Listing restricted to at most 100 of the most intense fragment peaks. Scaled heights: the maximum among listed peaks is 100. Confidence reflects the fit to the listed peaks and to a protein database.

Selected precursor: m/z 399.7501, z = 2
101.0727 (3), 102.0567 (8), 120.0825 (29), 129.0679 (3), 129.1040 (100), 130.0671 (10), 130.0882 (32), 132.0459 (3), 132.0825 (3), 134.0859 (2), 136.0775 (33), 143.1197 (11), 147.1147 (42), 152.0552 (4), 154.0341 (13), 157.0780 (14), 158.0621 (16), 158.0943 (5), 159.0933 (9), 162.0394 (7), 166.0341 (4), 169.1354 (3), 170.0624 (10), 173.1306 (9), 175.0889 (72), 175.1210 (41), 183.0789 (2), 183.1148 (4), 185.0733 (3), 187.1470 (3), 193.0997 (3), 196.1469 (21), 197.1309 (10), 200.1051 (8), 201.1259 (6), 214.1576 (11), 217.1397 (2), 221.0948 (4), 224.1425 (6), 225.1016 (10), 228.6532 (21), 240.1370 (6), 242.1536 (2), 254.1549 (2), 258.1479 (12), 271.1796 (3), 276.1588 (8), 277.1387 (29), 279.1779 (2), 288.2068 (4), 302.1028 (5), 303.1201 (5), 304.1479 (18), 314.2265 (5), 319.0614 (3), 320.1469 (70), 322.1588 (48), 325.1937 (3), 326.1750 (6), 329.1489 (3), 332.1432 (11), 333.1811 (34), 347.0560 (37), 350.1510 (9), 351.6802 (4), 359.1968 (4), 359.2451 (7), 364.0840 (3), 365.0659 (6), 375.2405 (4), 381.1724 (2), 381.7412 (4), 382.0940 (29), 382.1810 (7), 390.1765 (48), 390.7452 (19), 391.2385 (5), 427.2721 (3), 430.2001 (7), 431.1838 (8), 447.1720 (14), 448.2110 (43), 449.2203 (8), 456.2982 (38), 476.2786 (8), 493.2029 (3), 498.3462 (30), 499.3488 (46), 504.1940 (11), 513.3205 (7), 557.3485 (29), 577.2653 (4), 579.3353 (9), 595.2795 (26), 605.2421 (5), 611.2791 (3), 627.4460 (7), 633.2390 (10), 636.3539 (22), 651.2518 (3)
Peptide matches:
1) QITPAIR 90%
Modifications: none
Formula: C35H63N11O10
Theoretical neutral mass: 797.4759 Da
Precursor error: +12.1 ppm
Matched intensity: 15%
Bond coverage: 5 of 6
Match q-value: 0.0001
Species: Leuconostoc gelidum
Residues the ladder does not order: Q1-I2
Peaks accounted for: 175.1210 -> y1+, 288.2068 -> y2+, 359.2451 -> y3+, 456.2982 -> y4+, 228.6532 -> y4++, 557.3485 -> y5+, 279.1779 -> y5++, 242.1536 -> b2+, 158.0943 -> y1-NH3+, 271.1796 -> y2-NH3+, 224.1425 -> b2-H2O+, 325.1937 -> b3-H2O+, 326.1750 -> b3-NH3+, 101.0727 -> a1+, 214.1576 -> a2+, 390.7452 -> parent-H2O++, 391.2385 -> parent-NH3++

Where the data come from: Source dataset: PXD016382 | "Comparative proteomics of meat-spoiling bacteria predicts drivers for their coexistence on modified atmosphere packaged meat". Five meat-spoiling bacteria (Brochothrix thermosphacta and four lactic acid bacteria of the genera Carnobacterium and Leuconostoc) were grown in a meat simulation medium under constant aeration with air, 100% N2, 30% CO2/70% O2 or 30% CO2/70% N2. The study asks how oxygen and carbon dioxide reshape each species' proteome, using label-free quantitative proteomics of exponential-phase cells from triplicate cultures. Recorded for this sample: material: bacterial cells; medium: meat simulation medium; time: exponential growth phase. The proteins underwent trypsin digestion. For these measurements the instrument was Q Exactive HF-X and fragmentation was done by HCD.